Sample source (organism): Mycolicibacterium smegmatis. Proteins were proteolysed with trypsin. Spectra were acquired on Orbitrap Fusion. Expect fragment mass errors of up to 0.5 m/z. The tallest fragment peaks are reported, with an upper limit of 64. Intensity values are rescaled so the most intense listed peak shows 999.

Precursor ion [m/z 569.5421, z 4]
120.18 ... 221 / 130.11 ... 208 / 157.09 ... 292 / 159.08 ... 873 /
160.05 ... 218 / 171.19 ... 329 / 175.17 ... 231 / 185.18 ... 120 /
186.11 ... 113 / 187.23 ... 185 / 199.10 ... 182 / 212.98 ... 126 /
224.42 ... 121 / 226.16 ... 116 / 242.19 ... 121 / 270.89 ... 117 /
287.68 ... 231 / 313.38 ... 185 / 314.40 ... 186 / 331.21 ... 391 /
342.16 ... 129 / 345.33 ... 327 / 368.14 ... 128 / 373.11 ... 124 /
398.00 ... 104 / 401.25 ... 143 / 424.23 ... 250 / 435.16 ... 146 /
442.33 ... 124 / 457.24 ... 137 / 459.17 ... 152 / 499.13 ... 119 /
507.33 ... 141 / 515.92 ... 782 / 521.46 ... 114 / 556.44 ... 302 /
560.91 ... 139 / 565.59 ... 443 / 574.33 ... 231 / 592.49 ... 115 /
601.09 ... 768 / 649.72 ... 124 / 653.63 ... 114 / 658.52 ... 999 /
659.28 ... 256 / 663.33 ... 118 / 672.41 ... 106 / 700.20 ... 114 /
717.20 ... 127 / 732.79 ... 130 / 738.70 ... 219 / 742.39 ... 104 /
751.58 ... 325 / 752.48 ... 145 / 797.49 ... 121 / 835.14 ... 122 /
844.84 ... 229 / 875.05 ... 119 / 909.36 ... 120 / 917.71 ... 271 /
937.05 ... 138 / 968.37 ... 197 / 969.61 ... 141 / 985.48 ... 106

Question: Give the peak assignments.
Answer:
175.17 → y1
331.21 → y2
574.33 → y4
287.68 → y4++
345.33 → y5++
515.92 → y8++
601.09 → y10++
658.52 → y11++
751.58 → y12++
917.71 → y15++
157.09 → b2
171.19 → b4++
442.33 → b5
226.16 → b3-H2O
424.23 → b5-H2O
120.18 → immonium F
159.08 → immonium W

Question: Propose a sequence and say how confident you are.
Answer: VGSPTFGQWDAVLLDDKDRR
Conf.: secure

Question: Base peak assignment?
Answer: Identity of m/z 658.52: y11++ - the last 11 residues (DAVLLDDKDRR), charge 2+.

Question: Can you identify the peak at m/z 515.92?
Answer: m/z 515.92 = y8++; the last 8 residues (LLDDKDRR), charge 2+.

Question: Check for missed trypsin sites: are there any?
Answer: Yes, 2: after K17 and R19.

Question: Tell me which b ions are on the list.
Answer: b2, b4 and b5.